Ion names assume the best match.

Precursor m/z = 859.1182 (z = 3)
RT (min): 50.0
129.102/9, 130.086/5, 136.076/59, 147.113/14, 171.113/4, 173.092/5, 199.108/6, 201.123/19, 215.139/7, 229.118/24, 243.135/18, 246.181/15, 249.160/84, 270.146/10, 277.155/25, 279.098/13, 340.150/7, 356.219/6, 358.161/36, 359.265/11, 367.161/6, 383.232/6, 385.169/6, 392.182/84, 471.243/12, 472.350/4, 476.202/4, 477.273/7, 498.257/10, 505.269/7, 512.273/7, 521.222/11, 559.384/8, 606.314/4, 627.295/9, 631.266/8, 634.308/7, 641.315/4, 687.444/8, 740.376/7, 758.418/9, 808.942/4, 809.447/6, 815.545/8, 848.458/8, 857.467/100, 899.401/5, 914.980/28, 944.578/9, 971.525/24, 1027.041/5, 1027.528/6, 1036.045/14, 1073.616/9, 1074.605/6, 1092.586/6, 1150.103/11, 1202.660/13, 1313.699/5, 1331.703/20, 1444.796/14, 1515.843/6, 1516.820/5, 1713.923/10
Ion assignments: {"y1+ +K": 147.11, "y2+ +V": 246.18, "y3+ +L": 359.27, "y4+ +L": 472.35, "y5+ +S": 559.38, "y6+ +Q": 687.44, "y7+ +K": 815.55, "y8+ +E": 944.58, "y9+ +E": 1073.62, "y10+ +E": 1202.66, "y11+ +E": 1331.70, "y12+ +L": 1444.80, "y13+ +A": 1515.84, "y13++": 758.42, "y14++ +T": 808.94, "y15+ +P": 1713.92, "y15++": 857.47, "y16++ +D": 914.98, "y17++ +L": 971.53, "y18++ +E": 1036.05, "y19++ +L": 1092.59, "y20++ +D": 1150.10, "b2+ +LY": 277.16, "b3+ +D": 392.18, "b4+ +L": 505.27, "b5+ +E": 634.31, "y1-H2O+": 129.10, "y1-NH3+": 130.09, "y11-H2O+": 1313.70, "y15-H2O++": 848.46, "y18-H2O++": 1027.04, "y18-NH3++": 1027.53, "a2+": 249.16, "a4+": 477.27, "a5+": 606.31, "PT-CO internal": 171.11, "TA internal": 173.09, "PT internal": 199.11, "SL internal": 201.12, "LE-CO internal": 215.14, "DL internal": 229.12, "LE internal": 243.14, "PTA internal": 270.15, "YD internal": 279.10, "DLE-H2O internal": 340.15, "LEL internal": 356.22, "DLE internal": 358.16, "PTAL internal": 383.23, "DPTA internal": 385.17, "DLEL internal": 471.24, "PTALE internal": 512.27, "YDLE internal": 521.22, "PTALEE internal": 641.32, "Y immonium": 136.08, "y14++ 13C": 809.45}
Hits: {"LYDLELDPTALEEEEKQSLLVK": "99%"}
Formula: C115H187N25O41
Intensity explained: 93%
Residues whose order the peaks leave open: L1-Y2

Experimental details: Experimental condition: run type: standard. Fragmentation used: HCD. Sample: chemically synthesised peptides.